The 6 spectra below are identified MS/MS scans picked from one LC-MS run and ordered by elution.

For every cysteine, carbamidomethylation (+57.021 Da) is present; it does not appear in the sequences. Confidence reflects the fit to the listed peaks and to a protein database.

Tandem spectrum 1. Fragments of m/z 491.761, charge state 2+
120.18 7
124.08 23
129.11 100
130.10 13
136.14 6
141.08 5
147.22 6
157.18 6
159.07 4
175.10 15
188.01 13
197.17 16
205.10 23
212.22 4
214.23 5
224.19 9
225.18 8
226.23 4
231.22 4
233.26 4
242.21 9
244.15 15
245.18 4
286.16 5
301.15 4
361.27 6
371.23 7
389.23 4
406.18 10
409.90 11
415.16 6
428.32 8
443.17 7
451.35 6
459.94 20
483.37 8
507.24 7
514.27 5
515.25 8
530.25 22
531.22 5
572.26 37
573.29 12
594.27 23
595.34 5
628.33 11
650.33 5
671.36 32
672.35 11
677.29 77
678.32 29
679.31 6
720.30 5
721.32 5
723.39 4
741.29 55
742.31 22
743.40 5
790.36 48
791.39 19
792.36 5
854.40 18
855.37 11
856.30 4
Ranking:
* KLFSGM[Oxidation]QR (high, 99%)
Bond coverage: 5 of 7; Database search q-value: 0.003; Protein: Cytoskeleton protein RodZ (rodZ, Q7ABM8)
Matched peaks:
* 741.29 = y6+
* 790.36 = b7-H2O+
* 594.27 = y5+
* 742.31 = y6+ 13C
* 854.40 = y7+
* 175.10 = y1+
* 855.37 = y7+ 13C
* 224.19 = b2-H2O+
* 242.21 = b2+
* 515.25 = b5-H2O+
* 120.18 = Imm-F
* 507.24 = y4+
* 157.18 = y1-H2O+
* 361.27 = a3+
* 595.34 = y5+ 13C
* 286.16 = y2-NH3+
* 214.23 = a2+
* 389.23 = b3+
* 723.39 = y6-H2O+

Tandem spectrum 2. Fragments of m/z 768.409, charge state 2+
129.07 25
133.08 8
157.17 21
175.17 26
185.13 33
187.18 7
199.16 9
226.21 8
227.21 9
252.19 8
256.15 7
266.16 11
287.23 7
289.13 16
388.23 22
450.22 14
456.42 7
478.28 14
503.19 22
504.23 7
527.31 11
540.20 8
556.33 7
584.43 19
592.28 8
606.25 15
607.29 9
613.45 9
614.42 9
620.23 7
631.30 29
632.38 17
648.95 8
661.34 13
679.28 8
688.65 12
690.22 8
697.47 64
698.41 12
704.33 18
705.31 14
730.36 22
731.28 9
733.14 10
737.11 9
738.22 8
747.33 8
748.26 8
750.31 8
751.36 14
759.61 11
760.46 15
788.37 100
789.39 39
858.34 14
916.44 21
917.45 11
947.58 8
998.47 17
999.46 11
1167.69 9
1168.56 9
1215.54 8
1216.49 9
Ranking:
* AAPEGGHKPNALFAR (high, 99%)
Bond coverage: 8 of 14; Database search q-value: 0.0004; Protein: Multidrug resistance protein MdtF (mdtF, Q8X3J5)
Matched peaks:
* 788.37 = y7+
* 697.47 = y13++
* 789.39 = y7+ 13C
* 175.17 = y1+
* 730.36 = b8-H2O+
* 916.44 = y8+
* 157.17 = y1-H2O+
* 584.43 = y11++
* 917.45 = y8+ 13C
* 759.61 = precursor-H2O++
* 527.31 = y9++
* 733.14 = y14++
* 1167.69 = y11+
* 648.95 = y12++
* 620.23 = b7+

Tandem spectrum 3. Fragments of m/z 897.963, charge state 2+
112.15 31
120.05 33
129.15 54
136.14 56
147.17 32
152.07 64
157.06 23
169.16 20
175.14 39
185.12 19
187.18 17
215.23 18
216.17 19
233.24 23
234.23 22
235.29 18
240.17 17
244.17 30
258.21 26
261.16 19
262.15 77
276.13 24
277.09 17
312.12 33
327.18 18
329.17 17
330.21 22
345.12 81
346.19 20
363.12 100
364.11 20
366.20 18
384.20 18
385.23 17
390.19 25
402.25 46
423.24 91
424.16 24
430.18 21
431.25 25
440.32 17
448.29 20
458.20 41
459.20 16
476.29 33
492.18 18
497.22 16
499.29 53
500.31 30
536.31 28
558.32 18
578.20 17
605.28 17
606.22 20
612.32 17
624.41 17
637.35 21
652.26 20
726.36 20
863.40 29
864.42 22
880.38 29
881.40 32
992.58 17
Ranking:
* M[Oxidation]LEQTALEHNIPVQR (high, 99%)
Bond coverage: 9 of 14; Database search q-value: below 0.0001; Protein: Putative aminopeptidase SgcX (sgcX, P39366)
Matched peaks:
* 499.29 = y4+
* 402.25 = y3+
* 175.14 = y1+
* 120.05 = a1+
* 863.40 = y7+
* 390.19 = b3+
* 157.06 = y1-H2O+
* 726.36 = y6+
* 261.16 = b2+
* 384.20 = y3-H2O+
* 992.58 = y8+
* 612.32 = y5+

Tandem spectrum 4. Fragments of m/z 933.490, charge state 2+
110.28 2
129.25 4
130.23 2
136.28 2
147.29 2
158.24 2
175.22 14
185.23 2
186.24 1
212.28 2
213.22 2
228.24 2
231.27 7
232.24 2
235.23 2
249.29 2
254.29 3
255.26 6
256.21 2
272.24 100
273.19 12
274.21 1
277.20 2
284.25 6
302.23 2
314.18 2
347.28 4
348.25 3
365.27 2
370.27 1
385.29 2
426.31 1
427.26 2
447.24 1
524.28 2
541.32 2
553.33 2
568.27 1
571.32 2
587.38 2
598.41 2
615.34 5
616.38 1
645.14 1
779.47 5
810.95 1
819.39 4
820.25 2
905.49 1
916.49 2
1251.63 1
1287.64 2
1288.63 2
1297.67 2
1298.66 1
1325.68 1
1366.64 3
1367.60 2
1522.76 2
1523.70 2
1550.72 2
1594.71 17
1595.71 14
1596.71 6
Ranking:
* LDRTEPTLNTAIPGDPR (fairly high, 90%)
Bond coverage: 6 of 16; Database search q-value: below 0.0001; Protein: Beta-lactamase (blaCTX-M-15, A0A348AW30)
Matched peaks:
* 272.24 = y2+
* 1594.71 = b15+
* 175.22 = y1+
* 1595.71 = b15+ 13C
* 255.26 = y2-NH3+
* 615.34 = b5+
* 819.39 = y15++
* 254.29 = y2-H2O+
* 385.29 = b3+
* 598.41 = b5-NH3+
* 587.38 = a5+
* 541.32 = y5+
* 616.38 = b5+ 13C

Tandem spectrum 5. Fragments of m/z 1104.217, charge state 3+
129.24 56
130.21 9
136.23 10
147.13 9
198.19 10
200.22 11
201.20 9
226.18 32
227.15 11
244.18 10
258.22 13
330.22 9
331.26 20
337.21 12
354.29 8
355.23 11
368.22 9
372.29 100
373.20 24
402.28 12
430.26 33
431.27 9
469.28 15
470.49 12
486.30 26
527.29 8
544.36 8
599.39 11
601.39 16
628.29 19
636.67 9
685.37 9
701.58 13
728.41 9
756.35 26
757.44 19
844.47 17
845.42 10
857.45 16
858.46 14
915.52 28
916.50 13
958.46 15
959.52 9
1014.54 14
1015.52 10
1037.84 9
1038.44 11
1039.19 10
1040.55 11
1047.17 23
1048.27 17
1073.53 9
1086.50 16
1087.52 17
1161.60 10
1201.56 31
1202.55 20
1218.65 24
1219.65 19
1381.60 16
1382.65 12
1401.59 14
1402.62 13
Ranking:
* SSRVPTGATTQDAEVDDAKYGFVASGTLNPQK (fairly high, 90%)
Bond coverage: 22 of 31; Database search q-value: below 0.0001; Protein: L-asparaginase 2 (ansB, P00805)
Matched peaks:
* 372.29 = y3+
* 430.26 = b4+
* 1201.56 = b12+
* 915.52 = y9+
* 486.30 = y4+
* 756.35 = b8+
* 373.20 = y3+ 13C
* 1218.65 = y12+
* 1047.17 = b20++
* 1202.55 = b12+ 13C
* 331.26 = b3+
* 757.44 = y7+
* 1219.65 = y12+ 13C
* 628.29 = b6+
* 844.47 = y8+
* 601.39 = b12++
* 1381.60 = y13+
* 1086.50 = b11+
* 857.45 = b9+
* 958.46 = b10+
* 469.28 = y4-NH3+
* 1401.59 = b14+
* 1014.54 = y10+
* 701.58 = b14++
* 916.50 = y9+ 13C
* 1402.62 = b14+ 13C
* 402.28 = a4+
* 1382.65 = y13+ 13C
* 355.23 = y3-NH3+
* 599.39 = y5+
* 1161.60 = y11+
* 845.42 = y8+ 13C
* 1015.52 = y10+ 13C
* 728.41 = a8+
* 685.37 = b7+
* 959.52 = b10+ 13C
* 147.13 = y1+
* 431.27 = b4+ 13C
* 527.29 = b5+

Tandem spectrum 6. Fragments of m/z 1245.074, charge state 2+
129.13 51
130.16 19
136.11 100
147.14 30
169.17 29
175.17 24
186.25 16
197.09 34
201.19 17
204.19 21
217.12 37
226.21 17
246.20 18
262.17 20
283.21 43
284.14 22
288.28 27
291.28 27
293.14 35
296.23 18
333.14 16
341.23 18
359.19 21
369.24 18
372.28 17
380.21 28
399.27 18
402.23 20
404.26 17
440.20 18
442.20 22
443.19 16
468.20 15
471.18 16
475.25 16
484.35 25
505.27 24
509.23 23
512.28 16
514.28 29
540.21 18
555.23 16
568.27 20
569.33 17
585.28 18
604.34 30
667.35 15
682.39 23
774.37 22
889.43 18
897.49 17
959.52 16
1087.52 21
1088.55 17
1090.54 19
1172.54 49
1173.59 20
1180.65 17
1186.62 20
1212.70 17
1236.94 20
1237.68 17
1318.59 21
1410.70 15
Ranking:
* SEYEYPVFSHVQAGM[Oxidation]FSPELR (fairly high, 90%)
Bond coverage: 6 of 20; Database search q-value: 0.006; Protein: Phage repressor protein CI (ECs_0274, Q8X7M5)
Matched peaks:
* 136.11 = Imm-Y
* 217.12 = b2+
* 514.28 = y4+
* 380.21 = b3+
* 288.28 = y2+
* 175.17 = y1+
* 509.23 = b4+
* 399.27 = y3-H2O+

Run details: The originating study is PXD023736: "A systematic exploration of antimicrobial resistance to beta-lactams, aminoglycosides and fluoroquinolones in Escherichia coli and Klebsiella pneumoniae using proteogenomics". Taxonomy: Escherichia coli. Recorded for this sample: material: cell pellet; medium: Mueller-Hinton II broth; time: overnight culture. Proteolytic enzyme: trypsin. Spectra from Orbitrap Fusion Lumos, fragmentation method HCD. Fragment m/z values are accurate only to about 0.5.